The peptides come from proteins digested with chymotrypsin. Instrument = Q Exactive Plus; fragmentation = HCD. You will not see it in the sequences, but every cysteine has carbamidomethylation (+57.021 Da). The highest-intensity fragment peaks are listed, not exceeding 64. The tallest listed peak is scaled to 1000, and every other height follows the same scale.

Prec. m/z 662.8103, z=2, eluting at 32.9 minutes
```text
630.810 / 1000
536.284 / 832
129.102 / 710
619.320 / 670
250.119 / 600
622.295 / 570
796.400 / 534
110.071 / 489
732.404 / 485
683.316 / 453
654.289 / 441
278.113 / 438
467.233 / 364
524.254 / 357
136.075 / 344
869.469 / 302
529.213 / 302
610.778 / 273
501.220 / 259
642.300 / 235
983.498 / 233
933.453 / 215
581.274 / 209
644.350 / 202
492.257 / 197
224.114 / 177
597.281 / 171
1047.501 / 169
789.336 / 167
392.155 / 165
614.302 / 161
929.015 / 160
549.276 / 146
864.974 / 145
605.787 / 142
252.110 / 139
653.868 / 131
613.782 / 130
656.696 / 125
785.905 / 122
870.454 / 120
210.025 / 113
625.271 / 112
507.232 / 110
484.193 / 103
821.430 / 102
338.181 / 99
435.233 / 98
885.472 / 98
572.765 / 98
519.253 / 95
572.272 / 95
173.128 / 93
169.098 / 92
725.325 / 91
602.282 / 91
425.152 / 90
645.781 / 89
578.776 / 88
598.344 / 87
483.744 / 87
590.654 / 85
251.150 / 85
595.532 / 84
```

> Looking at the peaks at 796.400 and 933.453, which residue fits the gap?
The difference is 137.053, which corresponds to histidine (H), residue mass 137.059.

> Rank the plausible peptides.
NYNHLM[Oxidation]PTRY [99%]

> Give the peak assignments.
{"y2": 338.181, "y4": 536.284, "y5": 683.316, "y6": 796.400, "y7": 933.453, "y7^2": 467.233, "y8": 1047.501, "y8^2": 524.254, "y9^2": 605.787, "b2": 278.113, "b3": 392.155, "b4": 529.213, "b5": 642.300, "b6": 789.336, "b9^2": 572.272, "y4-NH3": 519.253, "y5-CH4SO": 619.320, "y6-CH4SO": 732.404, "y7-CH4SO^2": 435.233, "y8-CH4SO": 983.498, "y8-CH4SO^2": 492.257, "y9-NH3^2": 597.281, "b5-NH3": 625.271, "a2": 250.119, "a4": 501.220, "a5": 614.302, "parent-CH4SO^2": 630.810, "parent-NH3^2": 654.289, "int(NH-CO)": 224.114, "int(HL)": 251.150, "int(NH)": 252.110, "H immonium": 110.071, "Y immonium": 136.075}

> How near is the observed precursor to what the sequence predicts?
Calculated m/z 662.8088 implies an error of +2.3 ppm.

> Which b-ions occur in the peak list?
b2, b3, b4, b5, b6 and b9.